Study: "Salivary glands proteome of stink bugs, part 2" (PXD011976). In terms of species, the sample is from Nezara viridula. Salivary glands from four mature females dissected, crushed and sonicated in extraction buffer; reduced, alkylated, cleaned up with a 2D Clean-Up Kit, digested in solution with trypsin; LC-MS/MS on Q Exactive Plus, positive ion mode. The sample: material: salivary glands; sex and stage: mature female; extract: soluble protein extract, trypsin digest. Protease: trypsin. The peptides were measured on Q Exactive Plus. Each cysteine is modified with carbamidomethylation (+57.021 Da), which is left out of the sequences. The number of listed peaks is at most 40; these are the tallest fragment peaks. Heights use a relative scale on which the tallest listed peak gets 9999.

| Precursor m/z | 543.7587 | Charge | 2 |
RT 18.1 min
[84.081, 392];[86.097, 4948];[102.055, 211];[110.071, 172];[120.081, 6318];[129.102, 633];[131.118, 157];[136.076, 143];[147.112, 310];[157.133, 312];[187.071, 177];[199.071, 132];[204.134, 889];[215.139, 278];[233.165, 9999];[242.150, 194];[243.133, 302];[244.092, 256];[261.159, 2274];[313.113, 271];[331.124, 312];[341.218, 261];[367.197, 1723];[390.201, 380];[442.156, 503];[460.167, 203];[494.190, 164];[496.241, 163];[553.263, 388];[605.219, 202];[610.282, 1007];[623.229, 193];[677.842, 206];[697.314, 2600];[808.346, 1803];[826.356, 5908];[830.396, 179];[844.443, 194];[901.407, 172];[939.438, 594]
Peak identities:
233.17	a2
120.08	imm(F)
826.36	y8
86.10	imm(L/I)
697.31	y7
261.16	b2
808.35	y8-H2O
367.20	y3
610.28	y6
204.13	y2
129.10	y1-H2O
939.44	y9
84.08	imm(K-NH3)
553.26	y5
390.20	b3
331.12	internal ESGG
147.11	y1
243.13	internal IE
215.14	internal IE-CO
244.09	internal GGE
102.06	imm(E)
187.07	internal GE
496.24	y4
136.08	imm(Y)
Best match: FIESGGEYGK
How sure: confident
Alternative assignments: none
Formula: C49H71N11O17
Calculated mass: 1085.5029 Da
Precursor mass error: -0.1 ppm
Intensity explained: 92%
Observed mass: 1085.503 Da
Order not shown by the fragments: none